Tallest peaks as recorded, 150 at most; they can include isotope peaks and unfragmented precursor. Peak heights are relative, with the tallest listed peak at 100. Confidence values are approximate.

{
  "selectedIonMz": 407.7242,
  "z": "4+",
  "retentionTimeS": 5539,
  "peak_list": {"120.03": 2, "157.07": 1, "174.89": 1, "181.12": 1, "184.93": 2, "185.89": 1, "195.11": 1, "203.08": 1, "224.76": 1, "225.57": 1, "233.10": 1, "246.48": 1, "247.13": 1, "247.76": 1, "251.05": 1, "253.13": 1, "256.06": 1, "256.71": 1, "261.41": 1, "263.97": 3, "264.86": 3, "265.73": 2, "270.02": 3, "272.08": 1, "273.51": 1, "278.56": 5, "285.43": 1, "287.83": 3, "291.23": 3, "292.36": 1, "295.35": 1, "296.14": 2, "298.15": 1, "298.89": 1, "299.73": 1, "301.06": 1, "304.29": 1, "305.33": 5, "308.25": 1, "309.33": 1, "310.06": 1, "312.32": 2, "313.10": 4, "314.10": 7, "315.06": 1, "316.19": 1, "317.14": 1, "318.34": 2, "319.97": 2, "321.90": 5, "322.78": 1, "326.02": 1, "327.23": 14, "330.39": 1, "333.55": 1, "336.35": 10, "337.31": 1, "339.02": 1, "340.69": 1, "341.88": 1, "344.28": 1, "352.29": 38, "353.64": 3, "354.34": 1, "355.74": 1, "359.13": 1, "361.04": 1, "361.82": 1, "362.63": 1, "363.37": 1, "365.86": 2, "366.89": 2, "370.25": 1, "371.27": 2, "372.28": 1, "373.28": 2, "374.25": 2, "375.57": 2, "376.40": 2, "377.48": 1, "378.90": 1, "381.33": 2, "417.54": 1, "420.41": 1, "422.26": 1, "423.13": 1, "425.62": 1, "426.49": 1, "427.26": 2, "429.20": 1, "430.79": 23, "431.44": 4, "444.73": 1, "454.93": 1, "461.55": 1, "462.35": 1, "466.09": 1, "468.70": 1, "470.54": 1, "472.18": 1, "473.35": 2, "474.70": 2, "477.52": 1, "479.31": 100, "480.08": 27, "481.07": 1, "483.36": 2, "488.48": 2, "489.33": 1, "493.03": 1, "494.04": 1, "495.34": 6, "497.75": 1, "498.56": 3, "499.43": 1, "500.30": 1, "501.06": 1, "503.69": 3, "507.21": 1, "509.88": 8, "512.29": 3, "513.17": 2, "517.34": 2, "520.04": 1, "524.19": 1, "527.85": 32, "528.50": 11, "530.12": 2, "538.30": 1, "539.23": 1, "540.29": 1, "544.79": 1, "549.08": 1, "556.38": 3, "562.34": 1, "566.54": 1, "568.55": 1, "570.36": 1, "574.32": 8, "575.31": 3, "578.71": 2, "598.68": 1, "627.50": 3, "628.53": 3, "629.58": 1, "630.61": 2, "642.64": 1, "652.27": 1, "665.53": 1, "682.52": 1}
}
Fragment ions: 373.28 = y3; 430.79 = y7^2; 479.31 = y8^2; 527.85 = y9^2; 352.29 = y9^3; 509.88 = y13^3; 473.35 = b4; 574.32 = b5; 336.35 = b6^2; 628.53 = b11^2; 327.23 = b6-18^2; 575.31 = b5+i
Call: TSHFTPPAFIRPTR
Match confidence: 0.99
Mods: none | Precursor mass error: +2.8 ppm | Bonds covered: 6 of 13 | Source protein: PHD finger protein 24 (PHF24, E1BJ48) | Taxon: Bos taurus | Observed mass: 1626.868 Da | Order taken from the database: S2-F4, A8-R11, P12-R14

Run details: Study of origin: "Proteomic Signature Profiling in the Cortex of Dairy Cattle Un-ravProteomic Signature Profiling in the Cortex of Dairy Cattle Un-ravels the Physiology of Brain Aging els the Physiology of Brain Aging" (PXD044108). The biological material was derived from Bos taurus. Protease for the digest: trypsin. The measurements used LTQ Orbitrap as the mass spectrometer and CID for fragmentation. Fragment masses are of low resolution, good to about 0.5 m/z.